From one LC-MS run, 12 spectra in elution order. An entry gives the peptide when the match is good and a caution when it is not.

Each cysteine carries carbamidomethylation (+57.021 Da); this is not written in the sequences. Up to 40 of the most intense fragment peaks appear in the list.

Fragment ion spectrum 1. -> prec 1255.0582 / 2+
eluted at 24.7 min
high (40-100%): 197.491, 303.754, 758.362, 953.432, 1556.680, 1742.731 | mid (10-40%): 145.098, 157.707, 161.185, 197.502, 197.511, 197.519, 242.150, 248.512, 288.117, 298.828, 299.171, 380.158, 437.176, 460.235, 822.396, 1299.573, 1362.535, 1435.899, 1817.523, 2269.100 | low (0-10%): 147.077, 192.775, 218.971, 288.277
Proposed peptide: GDAGPAGP[Oxidation]KGEP[Oxidation]GSP[Oxidation]GENGAP[Oxidation]GQMGPR
Reliability: 0.25
Close rivals: GDAGP[Oxidation]AGPKGEP[Oxidation]GSP[Oxidation]GENGAP[Oxidation]GQMGPR, 0.10
Neutral mass: 2508.102 Da
Peak identities for the first candidate:
internal P[Oxidation]K	242.15
internal GP[Oxidation]K	299.17
b(5)-H2O	380.16
y(4)	460.24
y(7)	758.36
b(11)	953.43
y(13)	1299.57
y(16)	1556.68
y(18)	1742.73

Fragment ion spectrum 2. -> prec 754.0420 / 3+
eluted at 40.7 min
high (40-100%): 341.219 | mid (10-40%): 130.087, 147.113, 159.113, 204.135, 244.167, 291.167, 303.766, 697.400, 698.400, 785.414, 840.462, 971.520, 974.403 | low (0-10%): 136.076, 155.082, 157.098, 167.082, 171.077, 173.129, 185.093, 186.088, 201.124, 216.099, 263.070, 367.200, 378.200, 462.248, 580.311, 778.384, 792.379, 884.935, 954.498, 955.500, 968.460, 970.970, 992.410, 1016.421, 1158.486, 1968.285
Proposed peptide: RQAQQERDELAEEIANSSGK picked at isotope +1
Reliability: 0.90
Close rivals: METTHSFGTPSISVSTQQPPK, 0.10
Calculated mass: 2258.0887 Da
Neutral mass: 2259.104 Da (M+1 peak)
Residues whose order the peaks leave open: R1-E13, I14-N16
Peak identities for the first candidate:
y(1)-NH3	130.09
y(1)	147.11
y(2)	204.14
y(3)	291.17
y(4)	378.20
b(13) 2+	792.38

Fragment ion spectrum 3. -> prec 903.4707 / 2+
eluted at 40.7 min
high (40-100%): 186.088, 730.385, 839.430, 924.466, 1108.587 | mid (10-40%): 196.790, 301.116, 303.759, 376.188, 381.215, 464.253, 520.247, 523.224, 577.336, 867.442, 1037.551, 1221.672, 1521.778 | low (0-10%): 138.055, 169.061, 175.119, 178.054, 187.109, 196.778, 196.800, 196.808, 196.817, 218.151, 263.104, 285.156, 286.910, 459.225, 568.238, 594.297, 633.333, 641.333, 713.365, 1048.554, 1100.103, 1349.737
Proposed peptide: ANVN[Deamidated]GGAIALGHPLGGSGSR
Reliability: 0.90
Calculated mass: 1804.9180 Da
Precursor error: +4.9 ppm
Neutral mass: 1804.927 Da
Residues whose order the peaks leave open: A1-N2, N4-G5, G6-A7, G15-S19
Peak identities:
b(2)-NH3	169.06
y(1)	175.12
b(2)	186.09
b(3)	285.16
internal N[Deamidated]GGA	301.12
y(6)	520.25
b(7)-NH3	568.24
y(7)	633.33
y(8)-NH3	713.37
y(8)	730.39
y(9)	867.44
y(10)	924.47
y(11)	1037.55
y(12)	1108.59
y(13)	1221.67
y(15)	1349.74
y(17)	1521.78

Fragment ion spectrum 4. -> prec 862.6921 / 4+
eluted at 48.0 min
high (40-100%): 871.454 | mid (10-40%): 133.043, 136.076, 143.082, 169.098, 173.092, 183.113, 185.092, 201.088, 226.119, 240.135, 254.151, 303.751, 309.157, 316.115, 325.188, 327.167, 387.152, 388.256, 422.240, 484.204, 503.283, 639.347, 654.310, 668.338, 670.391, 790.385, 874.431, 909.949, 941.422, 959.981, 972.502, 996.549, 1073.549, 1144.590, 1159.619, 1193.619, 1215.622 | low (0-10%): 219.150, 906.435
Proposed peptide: AEDAPAKEEPKQADVPAAVTAAAAATTPAAEDVAAK picked at isotope +1
Reliability: 0.90
Calculated mass: 3445.7213 Da
Neutral mass: 3446.739 Da (M+1 peak)
Residues whose order the peaks leave open: A1-E2, A6-E9, P10-V15, P16-A17, V19-A23, P28-E31, V33-K36
Peak identities:
internal AA	143.08
internal AP	169.10
a(2)	173.09
b(2)	201.09
internal APA	240.14
b(3)	316.12
b(4)	387.15
y(4)	388.26
b(5)	484.20
y(5)	503.28
internal PKQADV	639.35
b(15) 2+	790.39
y(9)	871.45
b(17) 2+	874.43
b(18) 2+	909.95
b(9)	941.42
y(10)	972.50
y(11)	1073.55
y(12)	1144.59
y(13)	1215.62

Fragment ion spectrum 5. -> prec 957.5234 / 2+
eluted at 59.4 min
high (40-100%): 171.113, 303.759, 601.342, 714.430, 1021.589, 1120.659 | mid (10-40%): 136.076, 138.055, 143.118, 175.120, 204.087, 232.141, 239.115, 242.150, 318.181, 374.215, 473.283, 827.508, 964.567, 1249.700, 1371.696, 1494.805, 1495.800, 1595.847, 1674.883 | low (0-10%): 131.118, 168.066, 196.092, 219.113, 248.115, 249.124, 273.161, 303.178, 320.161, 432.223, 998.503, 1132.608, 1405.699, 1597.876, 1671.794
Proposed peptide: VAFTGSTEVGHLIQVAAGR picked at isotope +1
Reliability: 0.99
Calculated mass: 1912.0167 Da
Neutral mass: 1913.032 Da (M+1 peak)
Residues whose order the peaks leave open: V1-A2, G5-T7
Peak identities:
a(2)	143.12
b(2)	171.11
y(1)	175.12
internal AF	219.11
y(2)	232.14
internal IQ	242.15
internal FT	249.12
y(3)	303.18
b(3)	318.18
internal AFT	320.16
y(4)	374.22
y(5)	473.28
y(6)	601.34
y(7)	714.43
y(8)	827.51
y(9)	964.57
y(10)	1021.59
y(11)	1120.66
y(12)	1249.70
y(15)	1494.81
y(15) iso1	1495.80
y(16)	1595.85

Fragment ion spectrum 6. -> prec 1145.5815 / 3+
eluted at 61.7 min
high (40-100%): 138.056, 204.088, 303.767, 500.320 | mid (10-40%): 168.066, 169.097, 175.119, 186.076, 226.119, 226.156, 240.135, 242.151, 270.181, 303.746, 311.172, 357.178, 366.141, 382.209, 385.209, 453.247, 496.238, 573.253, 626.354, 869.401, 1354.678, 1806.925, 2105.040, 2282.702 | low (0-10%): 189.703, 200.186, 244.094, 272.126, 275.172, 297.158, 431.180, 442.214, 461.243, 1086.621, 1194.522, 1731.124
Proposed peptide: IQDVGLMPVGGMMPGAAPAAAAAPEAAEEDIPKQK picked at isotope +3
Reliability: 0.60
Neutral mass: 3433.723 Da (M+3 peak)
Peak identities:
internal PGA	226.12
internal AAP	240.14
b(2)	242.15
internal VGL	270.18
internal DVG	272.13
y(2)	275.17
internal PGAA	297.16
internal PVGG	311.17
b(3)	357.18
internal PAAAA	382.21
internal DVGL	385.21
internal PVGGM	442.21
internal PAAAAA	453.25
b(5)-NH3	496.24
y(4)	500.32
internal PVGGMM	573.25
b(6)	626.35
y(12)	1354.68
y(18)	1806.93

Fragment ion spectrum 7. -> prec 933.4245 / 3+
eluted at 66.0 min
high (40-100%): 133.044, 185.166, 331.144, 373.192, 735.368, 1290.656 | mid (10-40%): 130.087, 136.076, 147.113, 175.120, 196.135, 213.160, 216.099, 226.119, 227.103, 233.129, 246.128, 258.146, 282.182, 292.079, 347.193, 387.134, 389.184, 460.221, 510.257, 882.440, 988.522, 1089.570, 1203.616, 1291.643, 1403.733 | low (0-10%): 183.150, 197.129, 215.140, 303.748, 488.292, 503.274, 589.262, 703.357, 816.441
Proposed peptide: IVCLPECFN[Deamidated]SPYGTNYFPQYAEK
Reliability: 0.50
Close rivals: IVCLPECFNSPYGTN[Deamidated]YFPQYAEK, 0.35
Neutral mass: 2797.252 Da
Peak identities for the first candidate:
y(1)-NH3	130.09
Imm-C(cam)	133.04
Imm-Y	136.08
y(1)	147.11
a(2)	185.17
b(2)	213.16
internal TN	216.10
internal PQ	226.12
internal PE	227.10
y(2)-H2O	258.15
y(3)	347.19
b(3)	373.19
internal PEC	387.13
internal PQY	389.18
internal PQYA	460.22
y(4)	510.26
internal PQYAE	589.26
y(6)	735.37
y(7)	882.44

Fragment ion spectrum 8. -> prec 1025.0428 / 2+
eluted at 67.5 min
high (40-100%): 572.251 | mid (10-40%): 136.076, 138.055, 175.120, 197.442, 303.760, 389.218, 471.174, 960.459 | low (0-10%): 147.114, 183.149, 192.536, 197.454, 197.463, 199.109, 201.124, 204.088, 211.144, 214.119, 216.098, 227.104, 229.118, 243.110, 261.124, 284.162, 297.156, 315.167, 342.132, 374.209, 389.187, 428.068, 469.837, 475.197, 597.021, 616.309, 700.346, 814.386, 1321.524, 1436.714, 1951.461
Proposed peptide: VNTFSALLLEPYKPPCAQ picked at isotope +1
Reliability: 0.85
Calculated mass: 2047.0448 Da
Neutral mass: 2048.071 Da (M+1 peak)
Residues whose order the peaks leave open: V1-N2, F4-E10, P11-Y12, P15-Q18
Peak identities:
Imm-Y	136.08
internal EP-CO	199.11
b(2)	214.12
internal NT	216.10
internal EP	227.10
internal PY	261.12
b(3)-H2O	297.16
b(3)	315.17
internal PYK	389.22
y(4)	475.20
y(5)	572.25
y(6)	700.35
y(8)	960.46

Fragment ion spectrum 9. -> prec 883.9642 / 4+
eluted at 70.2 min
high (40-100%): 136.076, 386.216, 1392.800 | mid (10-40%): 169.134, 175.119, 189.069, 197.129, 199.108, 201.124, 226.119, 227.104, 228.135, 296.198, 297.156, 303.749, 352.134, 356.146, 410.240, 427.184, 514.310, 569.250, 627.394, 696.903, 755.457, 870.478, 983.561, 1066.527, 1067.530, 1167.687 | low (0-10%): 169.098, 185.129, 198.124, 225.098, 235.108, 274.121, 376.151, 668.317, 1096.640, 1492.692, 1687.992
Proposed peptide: MGYPEEAPYDAIHVGAAAPVVPQALLDQLKPGGR picked at isotope +2
Reliability: 0.90
Calculated mass: 3529.8028 Da
Neutral mass: 3531.828 Da (M+2 peak)
Residues whose order the peaks leave open: M1-G2, P4-A18, P19-V21, P22-Q23, P31-G33
Peak identities:
Imm-Y	136.08
internal AP	169.10
internal PV-CO	169.13
y(1)	175.12
internal AI	185.13
b(2)	189.07
internal PV	197.13
internal PQ-CO	198.12
internal PE-CO	199.11
internal PQ	226.12
internal PE	227.10
internal VGA	228.14
internal PVV	296.20
internal PQA	297.16
b(3)	352.13
internal PEE	356.15
internal PYD	376.15
y(4)	386.22
internal PQAL	410.24
internal PEEA	427.18
y(5)	514.31
y(6)	627.39
y(13) 2+	696.90
y(7)	755.46
y(8)	870.48
y(9)	983.56
y(10)	1096.64
y(11)	1167.69
y(13)	1392.80
y(16)	1687.99

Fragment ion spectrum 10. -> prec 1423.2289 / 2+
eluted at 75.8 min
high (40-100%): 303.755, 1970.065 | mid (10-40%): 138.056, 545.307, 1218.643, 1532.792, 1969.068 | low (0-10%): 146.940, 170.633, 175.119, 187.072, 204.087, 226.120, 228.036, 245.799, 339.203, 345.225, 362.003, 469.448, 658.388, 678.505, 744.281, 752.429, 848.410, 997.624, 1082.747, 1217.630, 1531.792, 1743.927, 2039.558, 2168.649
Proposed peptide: EGTDSSQGIPQLVSNITACQVIAEAVR picked at isotope +2
Reliability: 0.90
Calculated mass: 2842.4131 Da
Neutral mass: 2844.443 Da (M+2 peak)
Residues whose order the peaks leave open: E1-G2, T3-I9, P10-V13, S14-I16, T17-V21, A23-E24, A25-V26
Peak identities:
y(1)	175.12
b(2)	187.07
internal IPQ	339.20
y(3)	345.23
y(5)	545.31
y(6)	658.39
b(8)-H2O	744.28
y(11)	1217.63
y(11) iso1	1218.64
y(14)	1531.79
y(14) iso1	1532.79
y(18)	1969.07
y(18) iso1	1970.07

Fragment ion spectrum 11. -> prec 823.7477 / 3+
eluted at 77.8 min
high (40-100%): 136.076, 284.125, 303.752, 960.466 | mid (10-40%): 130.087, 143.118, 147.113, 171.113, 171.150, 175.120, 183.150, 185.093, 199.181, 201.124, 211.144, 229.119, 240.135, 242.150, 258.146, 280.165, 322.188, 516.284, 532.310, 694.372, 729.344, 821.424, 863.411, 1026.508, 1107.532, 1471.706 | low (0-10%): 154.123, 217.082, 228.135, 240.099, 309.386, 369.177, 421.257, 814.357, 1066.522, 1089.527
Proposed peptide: GIGMGMTVPISFAVFPSEDGSLQK picked at isotope +1
Reliability: 0.90
Calculated mass: 2467.2127 Da
Neutral mass: 2468.221 Da (M+1 peak)
Residues whose order the peaks leave open: G1-I2, M4-V14, S17-D19, G20-Q23
Peak identities:
y(1)-NH3	130.09
a(2)	143.12
y(1)	147.11
b(2)	171.11
b(3)	228.14
y(2)-NH3	258.15
internal PISFA	516.28
y(5)	532.31
b(8)-H2O	729.34
y(8)	863.41
y(9)	960.47
b(11)-H2O	1026.51
y(10)-H2O	1089.53
y(10)	1107.53

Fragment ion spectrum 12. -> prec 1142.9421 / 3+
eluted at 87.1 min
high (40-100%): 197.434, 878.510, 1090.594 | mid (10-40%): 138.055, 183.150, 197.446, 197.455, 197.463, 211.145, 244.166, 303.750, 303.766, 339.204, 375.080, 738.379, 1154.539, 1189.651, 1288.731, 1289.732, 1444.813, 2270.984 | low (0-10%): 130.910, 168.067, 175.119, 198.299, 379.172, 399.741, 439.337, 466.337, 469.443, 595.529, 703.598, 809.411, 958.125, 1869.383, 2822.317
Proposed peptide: ALQDPNVAAFMVEPIQGEAGVVVPDLGYLTGVR picked at isotope +1
Reliability: 0.90
Calculated mass: 3424.7701 Da
Neutral mass: 3425.804 Da (M+1 peak)
Residues whose order the peaks leave open: A1-V7, A9-A19, G20-V21, P24-D25, L26-V32
Peak identities:
y(1)	175.12
internal PI-CO	183.15
internal PI	211.15
internal PIQ	339.20
b(7)	738.38
b(8)	809.41
y(8)	878.51
y(10)	1090.59
y(11)	1189.65
y(12)	1288.73
y(12) iso1	1289.73
y(14)	1444.81

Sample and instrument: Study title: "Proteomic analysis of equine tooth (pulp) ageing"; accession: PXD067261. This one is from Equus caballus. Label-free proteomics of horse cheek tooth dental pulp to characterise protein changes with ageing and dental disease. Teeth came from mature adult, old healthy and diseased (apical infection) horses, with old healthy teeth as age-matched controls for disease. Experimental condition: material: dental pulp of cheek tooth; extract: guanidine hydrochloride extract. The digest was prepared with trypsin. Note that the instrument was Q Exactive HF.